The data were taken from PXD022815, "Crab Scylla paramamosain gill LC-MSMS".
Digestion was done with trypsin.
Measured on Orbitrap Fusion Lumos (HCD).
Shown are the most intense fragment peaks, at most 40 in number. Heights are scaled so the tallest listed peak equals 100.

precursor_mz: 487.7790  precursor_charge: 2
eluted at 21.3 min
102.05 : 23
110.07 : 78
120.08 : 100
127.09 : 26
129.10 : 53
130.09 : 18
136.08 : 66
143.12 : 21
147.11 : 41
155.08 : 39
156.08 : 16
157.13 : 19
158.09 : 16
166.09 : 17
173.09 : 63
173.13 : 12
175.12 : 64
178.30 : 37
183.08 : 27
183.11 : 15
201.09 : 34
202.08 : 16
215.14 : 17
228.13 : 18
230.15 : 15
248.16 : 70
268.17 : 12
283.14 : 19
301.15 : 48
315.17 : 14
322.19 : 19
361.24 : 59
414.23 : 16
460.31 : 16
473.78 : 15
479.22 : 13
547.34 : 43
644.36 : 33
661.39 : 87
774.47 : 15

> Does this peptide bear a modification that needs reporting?
None.

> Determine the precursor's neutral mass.
Neutral mass: 973.543 Da; formula: (m/z − 1.00728) × 2.

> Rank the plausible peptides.
EAINSVLTK
Certainty: 99%

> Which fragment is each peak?
661.39	y6
248.16	y2
173.09	a2
361.24	y3
129.10	y1-H2O
301.15	NSV internal
547.34	y5
147.11	y1
201.09	b2
644.36	y6-NH3
183.08	b2-H2O
102.05	a1
283.14	NSV-H2O internal
228.13	IN internal
130.09	y1-NH3
215.14	LT internal
460.31	y4
202.08	NS internal
414.23	INSV internal
230.15	y2-H2O
774.47	y7
315.17	INS internal

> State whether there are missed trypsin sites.
None were missed.